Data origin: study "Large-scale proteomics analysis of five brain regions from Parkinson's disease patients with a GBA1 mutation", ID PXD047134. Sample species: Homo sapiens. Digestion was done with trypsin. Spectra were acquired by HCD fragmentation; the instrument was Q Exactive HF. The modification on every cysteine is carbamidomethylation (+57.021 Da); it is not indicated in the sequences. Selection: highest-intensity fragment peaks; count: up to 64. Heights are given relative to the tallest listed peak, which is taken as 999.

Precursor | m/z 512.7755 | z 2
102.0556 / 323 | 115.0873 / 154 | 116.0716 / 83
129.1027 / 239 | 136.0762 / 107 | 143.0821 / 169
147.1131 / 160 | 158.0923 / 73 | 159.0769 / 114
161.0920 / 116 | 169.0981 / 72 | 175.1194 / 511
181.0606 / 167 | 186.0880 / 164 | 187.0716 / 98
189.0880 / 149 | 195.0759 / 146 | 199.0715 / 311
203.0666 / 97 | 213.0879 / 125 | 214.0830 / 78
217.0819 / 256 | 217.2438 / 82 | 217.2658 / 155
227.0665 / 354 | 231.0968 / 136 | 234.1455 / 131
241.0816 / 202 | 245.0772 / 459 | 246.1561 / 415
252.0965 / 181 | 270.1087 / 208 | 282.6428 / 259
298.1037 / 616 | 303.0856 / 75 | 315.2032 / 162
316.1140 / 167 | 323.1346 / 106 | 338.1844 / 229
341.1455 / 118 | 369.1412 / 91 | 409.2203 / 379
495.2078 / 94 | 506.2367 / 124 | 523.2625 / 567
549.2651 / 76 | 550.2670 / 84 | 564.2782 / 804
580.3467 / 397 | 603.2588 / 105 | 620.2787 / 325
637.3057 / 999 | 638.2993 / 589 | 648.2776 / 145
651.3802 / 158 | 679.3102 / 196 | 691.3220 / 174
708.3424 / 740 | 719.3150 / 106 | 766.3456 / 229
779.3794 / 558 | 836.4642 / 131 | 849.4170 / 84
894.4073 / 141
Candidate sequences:
* STGQAPPAPAK, 0.90
Modifications: none; Monoisotopic mass: 1023.5349 Da; Explained intensity: 10%; Bonds covered: 5 of 10; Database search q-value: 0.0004; Organism: Homo sapiens; Measured neutral mass: 1023.536 Da
Marked peaks: 580.3467 [y6] | 129.1027 [y1-H2O] | 315.2032 [y3] | 147.1131 [y1] | 651.3802 [y7] | 189.0880 [b2] | 836.4642 [y9] | 161.0920 [a2]
Probable second peptide in the scan: EDAANNYAR, charge 2, m/z 512.23; its peaks: 175.1194 [y1] | 245.0772 [b2] | 246.1561 [y2] | 316.1140 [b3] | 409.2203 [y3] | 523.2625 [y4] | 637.3057 [y5] | 708.3424 [y6] | 779.3794 [y7] | 894.4073 [y8]